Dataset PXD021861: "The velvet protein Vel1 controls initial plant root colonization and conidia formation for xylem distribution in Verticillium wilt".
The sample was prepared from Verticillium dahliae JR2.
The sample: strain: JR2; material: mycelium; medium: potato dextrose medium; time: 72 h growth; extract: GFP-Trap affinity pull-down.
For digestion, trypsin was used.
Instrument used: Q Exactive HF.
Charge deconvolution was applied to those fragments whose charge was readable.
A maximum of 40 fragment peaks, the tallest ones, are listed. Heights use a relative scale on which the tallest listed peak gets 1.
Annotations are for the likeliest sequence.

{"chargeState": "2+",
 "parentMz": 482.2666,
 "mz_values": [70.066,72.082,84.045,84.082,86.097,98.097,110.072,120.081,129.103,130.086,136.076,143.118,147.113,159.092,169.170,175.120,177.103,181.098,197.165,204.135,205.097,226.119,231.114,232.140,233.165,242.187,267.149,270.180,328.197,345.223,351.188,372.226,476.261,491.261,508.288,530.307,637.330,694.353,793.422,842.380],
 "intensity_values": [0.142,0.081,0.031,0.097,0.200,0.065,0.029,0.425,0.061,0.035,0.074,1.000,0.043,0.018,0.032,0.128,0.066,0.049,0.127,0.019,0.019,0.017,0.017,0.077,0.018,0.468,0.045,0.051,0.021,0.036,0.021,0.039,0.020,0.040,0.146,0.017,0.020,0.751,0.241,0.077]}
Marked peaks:
y1	175.120
y3	345.223
y4	508.288
y5	637.330
y6	694.353
y7	793.422
b2	270.180
y3-NH3	328.197
y4-NH3	491.261
a1	143.118
a2	242.187
V immonium	72.082
E-H2O immonium	84.045
L/I immonium	86.097
Y immonium	136.076
Peptide: (+57.02)-LVGEYGLR [probable, 85%]
Error: +0.1 ppm; Intensity explained: 68%; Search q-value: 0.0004; Protein match: Uncharacterized protein (BJF96_g8704, A0A2J8BT39); Neutral mass: 962.519 Da